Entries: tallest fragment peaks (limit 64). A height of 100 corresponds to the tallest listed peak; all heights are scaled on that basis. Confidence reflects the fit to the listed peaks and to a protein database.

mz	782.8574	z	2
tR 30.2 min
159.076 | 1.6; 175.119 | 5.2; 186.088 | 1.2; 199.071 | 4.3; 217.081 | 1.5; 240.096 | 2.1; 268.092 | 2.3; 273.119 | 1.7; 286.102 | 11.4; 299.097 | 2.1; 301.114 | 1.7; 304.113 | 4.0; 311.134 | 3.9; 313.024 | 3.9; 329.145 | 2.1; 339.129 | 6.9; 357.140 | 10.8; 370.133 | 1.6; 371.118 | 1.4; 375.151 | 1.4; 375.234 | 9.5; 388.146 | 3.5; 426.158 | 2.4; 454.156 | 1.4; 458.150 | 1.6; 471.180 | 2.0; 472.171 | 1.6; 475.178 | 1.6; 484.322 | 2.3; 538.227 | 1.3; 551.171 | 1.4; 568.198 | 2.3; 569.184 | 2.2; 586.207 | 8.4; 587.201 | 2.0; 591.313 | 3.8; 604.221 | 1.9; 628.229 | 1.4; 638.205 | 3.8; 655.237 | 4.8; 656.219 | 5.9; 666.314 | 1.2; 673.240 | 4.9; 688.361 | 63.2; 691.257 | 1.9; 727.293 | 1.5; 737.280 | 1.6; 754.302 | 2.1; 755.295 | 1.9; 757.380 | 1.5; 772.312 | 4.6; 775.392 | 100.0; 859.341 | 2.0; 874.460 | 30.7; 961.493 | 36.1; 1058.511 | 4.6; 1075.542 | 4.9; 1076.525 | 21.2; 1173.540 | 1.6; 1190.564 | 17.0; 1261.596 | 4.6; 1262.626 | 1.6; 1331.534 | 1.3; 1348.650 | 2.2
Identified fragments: 175.12 is y1, 375.23 is y3, 591.31 is y5, 688.36 is y6, 775.39 is y7, 874.46 is y8, 961.49 is y9, 1076.53 is y10, 1190.56 is y11, 1261.60 is y12, 217.08 is b2, 304.11 is b3, 375.15 is b4, 604.22 is b6, 691.26 is b7, 757.38 is y7-H2O, 1058.51 is y10-H2O, 1173.54 is y11-NH3, 666.31 is y13-NH3++, 199.07 is b2-H2O, 286.10 is b3-H2O, 357.14 is b4-H2O, 471.18 is b5-H2O, 472.17 is b5-NH3, 586.21 is b6-H2O, 673.24 is b7-H2O, 772.31 is b8-H2O, 859.34 is b9-H2O, 159.08 is int. SA, 186.09 is int. AN, 273.12 is int. SAN, 301.11 is int. ANN[Deamidated], 388.15 is int. SANN[Deamidated]
Best candidate: ESSANN[Deamidated]SVSPSESLR - 95%
Modifications: deamidation on N6; Calculated monoisotopic mass: 1563.7013 Da; Precursor error: -0.6 ppm; Bond coverage: 11 of 14; From protein: Transducin-like enhancer protein 3 (TLE3, Q04726); Position in protein: 195-209; Observed mass: 1563.700 Da; Residues the ladder does not order: E1-S2, S11-E12, S13-L14

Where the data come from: Sample: Homo sapiens. Protease used: trypsin. Fragmented by HCD.